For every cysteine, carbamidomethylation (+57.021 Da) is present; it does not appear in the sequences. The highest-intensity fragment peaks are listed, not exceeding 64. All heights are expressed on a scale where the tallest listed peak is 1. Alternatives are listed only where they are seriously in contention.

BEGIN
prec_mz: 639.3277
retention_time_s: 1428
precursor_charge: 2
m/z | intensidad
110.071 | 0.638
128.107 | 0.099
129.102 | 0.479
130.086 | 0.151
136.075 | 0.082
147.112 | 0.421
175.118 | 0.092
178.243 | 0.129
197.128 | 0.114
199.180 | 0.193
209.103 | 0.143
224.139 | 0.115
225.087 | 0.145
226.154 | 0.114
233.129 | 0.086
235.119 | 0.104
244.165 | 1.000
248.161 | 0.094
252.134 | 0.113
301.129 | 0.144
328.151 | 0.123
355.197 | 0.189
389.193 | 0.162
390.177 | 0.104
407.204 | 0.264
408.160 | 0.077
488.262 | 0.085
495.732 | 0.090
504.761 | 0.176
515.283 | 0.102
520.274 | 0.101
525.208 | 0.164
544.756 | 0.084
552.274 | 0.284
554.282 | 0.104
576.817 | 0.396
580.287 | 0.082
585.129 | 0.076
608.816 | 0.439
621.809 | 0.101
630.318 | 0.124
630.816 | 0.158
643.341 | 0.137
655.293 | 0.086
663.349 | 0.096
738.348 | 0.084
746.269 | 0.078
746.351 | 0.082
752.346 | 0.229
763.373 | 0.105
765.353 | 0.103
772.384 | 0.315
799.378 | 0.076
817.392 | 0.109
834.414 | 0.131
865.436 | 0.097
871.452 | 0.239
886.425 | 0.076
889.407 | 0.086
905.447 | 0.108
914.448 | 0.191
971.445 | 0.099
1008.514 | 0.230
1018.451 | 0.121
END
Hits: {"[Acetyl]-LNHVEGAAAEPK": "55%", "something unlisted": "45%"}
Precursor neutral mass: 1276.641 Da
Fragment assignments: [(110.071, "Imm-H"), (128.107, "a1"), (129.102, "y1-H2O"), (130.086, "y1-NH3"), (147.112, "y1"), (226.154, "y2-H2O"), (244.165, "y2"), (252.134, "b2-H2O"), (355.197, "y3-H2O"), (389.193, "b3-H2O"), (390.177, "b3-NH3"), (407.204, "b3"), (488.262, "b4-H2O"), (504.761, "y10^2+"), (515.283, "y5"), (630.318, "parent-H2O^2+"), (630.816, "parent-NH3^2+"), (643.341, "y7"), (746.351, "b7-NH3"), (763.373, "b7"), (772.384, "y8"), (834.414, "b8"), (871.452, "y9"), (905.447, "b9"), (1008.514, "y10")]

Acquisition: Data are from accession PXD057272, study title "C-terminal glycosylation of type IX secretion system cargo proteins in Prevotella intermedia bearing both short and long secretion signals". Sample origin: Prevotella intermedia ATCC 25611 = DSM 20706. Experimental condition: strain: ATCC 25611; medium: brain-heart infusion and tryptic soy broth with hemin, vitamin K and cysteine; time: 24 h growth. Protein cleavage by trypsin. The instrument was Orbitrap Fusion Lumos.